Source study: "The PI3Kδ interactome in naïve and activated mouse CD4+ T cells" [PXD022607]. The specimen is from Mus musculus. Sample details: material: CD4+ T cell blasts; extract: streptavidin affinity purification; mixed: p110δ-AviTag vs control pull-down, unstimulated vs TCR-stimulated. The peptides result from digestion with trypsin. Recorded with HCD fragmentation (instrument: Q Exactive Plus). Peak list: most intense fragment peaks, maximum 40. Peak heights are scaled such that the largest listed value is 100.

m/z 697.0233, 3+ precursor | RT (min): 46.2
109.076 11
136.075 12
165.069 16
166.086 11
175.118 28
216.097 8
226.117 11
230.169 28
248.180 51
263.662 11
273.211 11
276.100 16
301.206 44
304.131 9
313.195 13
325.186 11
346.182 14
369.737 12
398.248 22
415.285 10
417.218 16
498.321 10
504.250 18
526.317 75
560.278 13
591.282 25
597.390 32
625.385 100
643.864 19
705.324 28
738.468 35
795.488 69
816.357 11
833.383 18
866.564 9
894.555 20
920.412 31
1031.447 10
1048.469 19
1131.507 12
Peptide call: (tmt)-APQVIGVM(ox)QSQNSSAGNR
Confidence in the match: 99%
PTMs: a TMT 6/10/11-plex tag on the N-terminus and oxidation on M8 | Molecular formula: C82[13C]4H146N27[15N]O30S | Calculated monoisotopic mass: 2088.0585 Da | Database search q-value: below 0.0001
Peak annotations: 175.118 is y1 | 216.097 is internal QS | 226.117 is internal PQ | 230.169 is intact tag | 273.211 is a1 | 276.100 is internal M(ox)Q | 301.206 is b1 | 304.131 is internal GVM(ox) | 325.186 is internal PQV | 346.182 is y3 | 417.218 is y4 | 498.321 is a3 | 504.250 is y5 | 526.317 is b3 | 591.282 is y6 | 597.390 is a4 | 625.385 is b4 | 705.324 is y7 | 738.468 is b5 | 795.488 is b6 | 816.357 is y8-NH3 | 833.383 is y8 | 866.564 is a7 | 894.555 is b7 | 920.412 is y9 | 1031.447 is y10-NH3 | 1048.469 is y10 | 1131.507 is y11-CH4SO